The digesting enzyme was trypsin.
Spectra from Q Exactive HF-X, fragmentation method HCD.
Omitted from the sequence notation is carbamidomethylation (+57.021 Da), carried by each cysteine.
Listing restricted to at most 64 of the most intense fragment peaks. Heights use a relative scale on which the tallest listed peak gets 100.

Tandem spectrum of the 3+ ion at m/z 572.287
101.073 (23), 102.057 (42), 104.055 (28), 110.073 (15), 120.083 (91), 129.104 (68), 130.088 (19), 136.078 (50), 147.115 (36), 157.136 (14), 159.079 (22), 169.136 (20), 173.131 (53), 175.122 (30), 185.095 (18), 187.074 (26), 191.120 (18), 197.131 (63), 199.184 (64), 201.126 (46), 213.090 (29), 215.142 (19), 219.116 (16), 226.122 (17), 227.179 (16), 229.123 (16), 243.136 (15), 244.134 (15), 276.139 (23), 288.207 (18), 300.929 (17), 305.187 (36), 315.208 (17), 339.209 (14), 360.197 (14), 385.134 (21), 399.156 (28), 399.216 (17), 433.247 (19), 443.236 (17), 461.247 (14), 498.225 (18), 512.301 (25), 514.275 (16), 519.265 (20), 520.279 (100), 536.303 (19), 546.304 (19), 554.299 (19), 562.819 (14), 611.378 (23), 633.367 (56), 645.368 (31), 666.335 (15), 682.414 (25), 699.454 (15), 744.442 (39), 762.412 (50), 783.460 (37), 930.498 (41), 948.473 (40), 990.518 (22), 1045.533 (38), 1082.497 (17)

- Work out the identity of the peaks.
  imm. Q at 101.073 | imm. E at 102.057 | imm. F at 120.083 | y1-H2O at 129.104 | y1-NH3 at 130.088 | y1 at 147.115 | b2-H2O at 226.122 | b2 at 244.134 | y3 at 305.187 | y4 at 433.247 | b4 at 519.265 | y5 at 520.279 | y6 at 633.367 | b5 at 666.335 | y7 at 762.412 | y9 at 948.473 | b9 at 1082.497

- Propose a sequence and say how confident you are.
  DKFQFTGEELSQGTK
Confidence: secure, 99%
Next best: none

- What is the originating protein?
  YhaN AAA domain-containing protein (CNY62_03330, A0A1D2LVH4, Brochothrix thermosphacta), residues 816 to 830 (shared; other genes: 1).

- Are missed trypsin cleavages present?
  1 left uncut: after K2.

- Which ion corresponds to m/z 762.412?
  m/z 762.412 is assigned as y7, that is, the last 7 residues (ELSQGTK), charge 1+.

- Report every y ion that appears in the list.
  y1, y3, y4, y5, y6, y7 and y9.